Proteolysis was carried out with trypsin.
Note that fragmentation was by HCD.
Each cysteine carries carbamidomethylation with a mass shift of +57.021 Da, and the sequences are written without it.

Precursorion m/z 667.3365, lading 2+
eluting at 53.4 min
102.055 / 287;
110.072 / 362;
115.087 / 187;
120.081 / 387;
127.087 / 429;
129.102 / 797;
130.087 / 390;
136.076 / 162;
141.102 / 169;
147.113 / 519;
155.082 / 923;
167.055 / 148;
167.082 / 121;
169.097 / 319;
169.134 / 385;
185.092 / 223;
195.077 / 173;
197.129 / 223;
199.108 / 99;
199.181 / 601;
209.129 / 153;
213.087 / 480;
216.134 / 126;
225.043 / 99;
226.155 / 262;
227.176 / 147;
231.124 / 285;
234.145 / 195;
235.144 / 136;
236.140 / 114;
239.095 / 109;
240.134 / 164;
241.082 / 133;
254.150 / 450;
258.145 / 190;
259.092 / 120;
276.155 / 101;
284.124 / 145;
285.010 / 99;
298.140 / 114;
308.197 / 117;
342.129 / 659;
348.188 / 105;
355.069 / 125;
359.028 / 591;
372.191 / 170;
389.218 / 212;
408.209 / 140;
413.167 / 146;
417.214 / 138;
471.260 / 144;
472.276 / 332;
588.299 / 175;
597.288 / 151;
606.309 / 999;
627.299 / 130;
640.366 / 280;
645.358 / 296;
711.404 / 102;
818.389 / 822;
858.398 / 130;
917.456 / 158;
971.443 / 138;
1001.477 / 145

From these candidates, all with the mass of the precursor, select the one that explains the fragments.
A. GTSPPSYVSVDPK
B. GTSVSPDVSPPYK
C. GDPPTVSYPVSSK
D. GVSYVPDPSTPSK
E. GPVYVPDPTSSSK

E
Totals of matched b and y ions: 2 for A, 2 for B, 2 for C, 2 for D and 9 for E.

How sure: 99%
Assignments:
m/z 127.087: a2
m/z 129.102: y1-H2O
m/z 130.087: y1-NH3
m/z 136.076: immonium Y
m/z 147.113: y1
m/z 155.082: b2
m/z 216.134: y2-H2O
m/z 226.155: a3
m/z 234.145: y2
m/z 236.140: b3-H2O
m/z 254.150: b3
m/z 389.218: a4
m/z 408.209: y4
m/z 417.214: b4
m/z 588.299: y6-H2O
m/z 606.309: y6
m/z 818.389: y8
m/z 917.456: y9